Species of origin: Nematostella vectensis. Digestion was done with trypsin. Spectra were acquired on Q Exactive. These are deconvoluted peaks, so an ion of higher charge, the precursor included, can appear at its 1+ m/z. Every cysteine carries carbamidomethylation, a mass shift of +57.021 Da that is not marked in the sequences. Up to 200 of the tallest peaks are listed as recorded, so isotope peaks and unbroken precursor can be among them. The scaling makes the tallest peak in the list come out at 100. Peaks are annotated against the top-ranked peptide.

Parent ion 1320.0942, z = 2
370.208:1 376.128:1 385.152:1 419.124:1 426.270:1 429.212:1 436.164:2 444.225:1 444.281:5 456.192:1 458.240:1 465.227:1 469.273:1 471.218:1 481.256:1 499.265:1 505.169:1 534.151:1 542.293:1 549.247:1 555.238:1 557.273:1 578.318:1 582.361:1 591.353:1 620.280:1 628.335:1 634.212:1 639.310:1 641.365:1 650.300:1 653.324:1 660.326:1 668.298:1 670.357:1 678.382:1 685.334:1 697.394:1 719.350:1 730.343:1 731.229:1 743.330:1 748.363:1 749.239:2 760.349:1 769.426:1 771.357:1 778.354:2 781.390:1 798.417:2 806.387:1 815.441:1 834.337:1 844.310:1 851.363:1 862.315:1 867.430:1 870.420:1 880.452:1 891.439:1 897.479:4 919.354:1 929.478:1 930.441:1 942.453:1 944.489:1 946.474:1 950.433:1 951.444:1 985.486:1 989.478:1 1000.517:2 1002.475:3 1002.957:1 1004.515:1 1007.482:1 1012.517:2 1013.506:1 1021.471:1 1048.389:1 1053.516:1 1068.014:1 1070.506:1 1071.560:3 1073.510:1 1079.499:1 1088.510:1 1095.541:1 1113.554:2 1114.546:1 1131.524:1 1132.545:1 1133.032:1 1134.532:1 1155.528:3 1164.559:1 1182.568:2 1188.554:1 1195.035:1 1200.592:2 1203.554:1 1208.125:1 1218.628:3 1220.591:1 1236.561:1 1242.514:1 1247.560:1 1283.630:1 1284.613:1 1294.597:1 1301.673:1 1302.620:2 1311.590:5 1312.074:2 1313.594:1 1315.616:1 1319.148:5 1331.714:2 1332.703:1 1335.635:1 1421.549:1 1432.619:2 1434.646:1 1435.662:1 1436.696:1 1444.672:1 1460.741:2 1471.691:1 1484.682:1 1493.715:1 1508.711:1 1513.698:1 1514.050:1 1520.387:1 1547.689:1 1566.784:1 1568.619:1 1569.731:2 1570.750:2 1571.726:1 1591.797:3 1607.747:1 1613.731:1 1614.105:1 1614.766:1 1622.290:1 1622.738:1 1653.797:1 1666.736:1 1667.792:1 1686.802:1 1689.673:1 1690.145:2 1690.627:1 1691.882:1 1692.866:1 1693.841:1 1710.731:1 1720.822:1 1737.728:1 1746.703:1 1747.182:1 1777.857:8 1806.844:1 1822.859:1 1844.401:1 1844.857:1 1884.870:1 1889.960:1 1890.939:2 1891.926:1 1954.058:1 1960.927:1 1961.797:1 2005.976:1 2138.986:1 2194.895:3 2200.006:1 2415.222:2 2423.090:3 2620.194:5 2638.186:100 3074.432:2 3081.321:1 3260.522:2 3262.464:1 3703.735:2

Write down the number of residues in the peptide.
Peptide length = 23 residues.

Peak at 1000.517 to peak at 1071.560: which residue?
It works out to 71.043, which fits alanine (A) (residue mass 71.037).

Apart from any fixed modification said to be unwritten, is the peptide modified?
None.

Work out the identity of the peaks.
y4: 444.281
y5 +F: 591.353
y6 +S: 678.382
y7 +H: 815.441
y8 +N: 929.478
y9 +A: 1000.517
y10 +A: 1071.560
y11 +F: 1218.628
y12 +L: 1331.714
y13 +E: 1460.741
y14 +M: 1591.797
y15 +E: 1720.822
y16 +G: 1777.857
y17 +I: 1890.939
y18 +D: 2005.976
y19^2+ +E: 1068.014
y20^2+ +E: 1132.545
b3 +SQC: 376.128
b4 +E: 505.169
b5 +E: 634.212
b6 +D: 749.239
b7 +I: 862.315
b8 +G: 919.354
b9 +E: 1048.389
b12 +MEL: 1421.549
b13 +F: 1568.619
b17: 1961.797
y4-H2O: 426.270
y7-NH3: 798.417
y21-H2O^2+: 1203.554
b6-H2O: 731.229
b7-H2O: 844.310
precursor-NH3^2+: 1311.590
internal CEE: 419.124
internal CEED: 534.151

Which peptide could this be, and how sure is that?
SQCEEDIGEMELFAANHSFPLSK
Probability correct: 0.99

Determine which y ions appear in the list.
y4, y5, y6, y7, y8, y9, y10, y11, y12, y13, y14, y15, y16, y17, y18, y19 and y20.

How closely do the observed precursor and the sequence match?
Theoretical m/z 1320.0913; mass error +2.2 ppm.